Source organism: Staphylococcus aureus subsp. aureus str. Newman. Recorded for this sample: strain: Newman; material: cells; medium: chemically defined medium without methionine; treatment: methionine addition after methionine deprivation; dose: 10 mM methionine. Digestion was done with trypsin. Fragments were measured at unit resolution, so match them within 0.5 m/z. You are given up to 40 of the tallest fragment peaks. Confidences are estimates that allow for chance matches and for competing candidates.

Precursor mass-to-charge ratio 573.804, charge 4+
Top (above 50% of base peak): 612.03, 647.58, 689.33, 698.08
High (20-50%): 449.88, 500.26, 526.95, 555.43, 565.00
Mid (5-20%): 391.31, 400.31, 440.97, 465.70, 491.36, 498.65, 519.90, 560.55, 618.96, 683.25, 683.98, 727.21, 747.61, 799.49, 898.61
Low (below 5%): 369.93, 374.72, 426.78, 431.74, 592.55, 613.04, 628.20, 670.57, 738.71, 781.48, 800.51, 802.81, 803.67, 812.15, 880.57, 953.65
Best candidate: ERLSPSEVTAIADALGQLRHE
Confidence in the match: 0.99
PTMs: none; Molecular formula: C97H162N30O34; Calculated monoisotopic mass: 2291.1870 Da; Protein match: Uncharacterized protein (NWMN_1818, A0A0H3KDS2); Taxon: Staphylococcus aureus; Precursor neutral mass: 2291.187 Da; Order not fixed by the main ion series: E1-S6, D13-E21
Assigned peaks:
b(7)^2	400.31
b(8)^2	449.88
y(13)^3	465.70
b(9)^2	500.26
y(9)^2	519.90
b(10)-H2O^2	526.95
y(10)^2	555.43
b(11)^2	592.55
y(11)^2	612.03
b(12)-H2O^2	618.96
b(12)^2	628.20
y(12)^2	647.58
b(6)	670.57
y(13)^2	698.08
y(14)^2	747.61
b(7)-H2O	781.48
b(7)	799.49
b(7) isotope	800.51
y(15)^2	812.15
b(8)-H2O	880.57
b(8)	898.61